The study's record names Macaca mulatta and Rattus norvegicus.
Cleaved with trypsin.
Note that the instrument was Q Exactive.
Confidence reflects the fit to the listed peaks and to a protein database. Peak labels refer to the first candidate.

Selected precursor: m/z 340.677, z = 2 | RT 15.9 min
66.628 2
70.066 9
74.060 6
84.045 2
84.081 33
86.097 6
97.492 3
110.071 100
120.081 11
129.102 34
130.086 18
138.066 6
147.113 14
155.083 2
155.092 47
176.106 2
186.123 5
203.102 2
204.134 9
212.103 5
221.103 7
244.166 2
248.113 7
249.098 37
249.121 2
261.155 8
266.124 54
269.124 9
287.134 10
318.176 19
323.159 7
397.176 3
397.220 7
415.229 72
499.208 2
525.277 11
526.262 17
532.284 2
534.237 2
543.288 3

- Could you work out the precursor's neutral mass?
  Take the m/z, subtract 1.00728, multiply what remains by 2, and you get 679.339 Da.

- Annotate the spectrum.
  {"y1": 147.11, "y2": 204.13, "y3": 261.16, "y4": 318.18, "y5": 415.23, "y6": 543.29, "b2": 266.12, "b6": 534.24, "y1-H2O": 129.10, "y1-NH3": 130.09, "y2-H2O": 186.12, "y6-NH3": 526.26, "b2-H2O": 248.11, "b2-NH3": 249.10, "internal PG": 155.08, "internal PGG": 212.10, "internal PGGG": 269.12, "immonium P": 70.07, "immonium Q-NH3": 84.05, "immonium K-NH3": 84.08, "immonium H": 110.07}

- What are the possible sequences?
  HQPGGGK
P(correct): 0.99